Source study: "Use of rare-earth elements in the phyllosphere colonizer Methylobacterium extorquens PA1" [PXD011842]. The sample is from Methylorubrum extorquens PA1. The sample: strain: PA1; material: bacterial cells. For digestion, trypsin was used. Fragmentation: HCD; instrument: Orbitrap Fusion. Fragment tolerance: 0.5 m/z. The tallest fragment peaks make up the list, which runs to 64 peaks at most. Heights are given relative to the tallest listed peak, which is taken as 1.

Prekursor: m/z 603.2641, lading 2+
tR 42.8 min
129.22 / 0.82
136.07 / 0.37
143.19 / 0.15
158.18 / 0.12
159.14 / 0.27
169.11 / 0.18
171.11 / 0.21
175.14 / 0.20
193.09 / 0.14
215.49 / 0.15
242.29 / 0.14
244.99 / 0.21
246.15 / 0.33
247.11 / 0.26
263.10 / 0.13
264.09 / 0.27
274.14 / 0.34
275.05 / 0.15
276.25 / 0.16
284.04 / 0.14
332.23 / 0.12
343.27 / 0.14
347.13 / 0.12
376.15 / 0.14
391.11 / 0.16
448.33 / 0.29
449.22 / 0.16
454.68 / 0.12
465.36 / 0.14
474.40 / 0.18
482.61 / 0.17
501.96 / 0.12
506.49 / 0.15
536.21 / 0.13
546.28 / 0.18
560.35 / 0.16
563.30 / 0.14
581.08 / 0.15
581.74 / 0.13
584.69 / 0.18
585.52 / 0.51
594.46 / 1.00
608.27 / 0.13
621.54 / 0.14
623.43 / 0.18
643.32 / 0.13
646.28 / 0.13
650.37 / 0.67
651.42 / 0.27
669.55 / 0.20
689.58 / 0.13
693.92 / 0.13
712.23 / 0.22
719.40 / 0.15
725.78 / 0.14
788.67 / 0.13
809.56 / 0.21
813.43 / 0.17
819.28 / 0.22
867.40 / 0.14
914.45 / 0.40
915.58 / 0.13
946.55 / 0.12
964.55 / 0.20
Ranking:
#1 QYTYSDWSR, probability 99%
Chemical formula: C54H72N14O18 | Calculated monoisotopic mass: 1204.5149 Da | Share of listed intensity explained: 36% | Backbone bonds with an ion: 6 of 8 | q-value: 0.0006 | Source protein: Outer membrane protein assembly factor BamD (bamD, A0A2N9AQJ1) | Location: 77-85 | Protein's organism: Methylorubrum extorquens | Measured neutral mass: 1204.514 Da
Peak annotations: 136.07: Imm-Y | 158.18: y(1)-NH3 | 159.14: Imm-W | 175.14: y(1) | 264.09: a(2) | 274.14: b(2)-H2O | 376.15: b(3)-NH3 | 448.33: y(3) | 563.30: y(4) | 594.46: p-H2O^2 | 643.32: b(5) | 650.37: y(5) | 651.42: y(5) M+1 | 813.43: y(6) | 914.45: y(7) | 915.58: y(7) M+1